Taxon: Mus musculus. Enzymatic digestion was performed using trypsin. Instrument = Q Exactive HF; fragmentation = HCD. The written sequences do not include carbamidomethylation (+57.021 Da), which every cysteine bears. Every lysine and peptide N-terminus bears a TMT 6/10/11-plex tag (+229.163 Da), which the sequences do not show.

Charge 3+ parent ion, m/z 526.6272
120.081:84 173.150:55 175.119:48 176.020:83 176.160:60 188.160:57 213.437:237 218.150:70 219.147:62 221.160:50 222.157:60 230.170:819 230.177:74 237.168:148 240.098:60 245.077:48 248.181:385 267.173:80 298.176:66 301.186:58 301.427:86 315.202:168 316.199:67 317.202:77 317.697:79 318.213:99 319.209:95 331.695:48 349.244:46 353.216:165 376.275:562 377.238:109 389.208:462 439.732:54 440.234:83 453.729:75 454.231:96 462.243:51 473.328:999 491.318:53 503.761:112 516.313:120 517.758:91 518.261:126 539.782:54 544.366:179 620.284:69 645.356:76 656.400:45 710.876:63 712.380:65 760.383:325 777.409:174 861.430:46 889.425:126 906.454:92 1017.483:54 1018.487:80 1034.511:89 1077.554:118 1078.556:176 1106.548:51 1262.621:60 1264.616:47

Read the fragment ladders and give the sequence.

A neutral mass of 1576.860 Da follows from the precursor at m/z 526.6272 with charge 3+.

With water plus a proton (19.018) as the starting point, the y ladder from the C-terminus reads:
y1 376.275: +357.257 = K(+229.16)
y2 473.328: +97.053 = P
y3 544.366: +71.038 = A
Remainder from the last y ion to MH+: 1033.50 = an unassigned stretch

Series: b; read from: N-terminus; start: a proton (1.007):
b1 377.238: +376.231 = F with the terminal +229.16
b? 777.409: +400.171 = an unassigned stretch
b? 906.454: +129.045 = E
b? 1034.511: +128.057 = Q
Difference between MH+ less water and the last b ion: 525.35 = an unassigned stretch

The steps fix F<400.171>EQAPK, where a mass stands for residues that they leave open.

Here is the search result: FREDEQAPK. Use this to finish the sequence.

The gap of 400.171 is RED, calculated 400.171.
Total: 1576.862 Da calculated, 1576.860 Da from the precursor.

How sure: confident, 99%
Fragment matches: 376.275 y(1) | 473.328 y(2) | 237.168 y(2)++ | 544.366 y(3) | 377.238 b(1) | 267.173 b(2)++ | 331.695 b(3)++ | 777.409 b(4) | 389.208 b(4)++ | 906.454 b(5) | 453.729 b(5)++ | 1034.511 b(6) | 517.758 b(6)++ | 516.313 b(2)-NH3 | 645.356 b(3)-NH3 | 760.383 b(4)-NH3 | 889.425 b(5)-NH3 | 1017.483 b(6)-NH3 | 349.244 a(1) | 245.077 ED internal | 120.081 Imm-F | 230.170 whole tag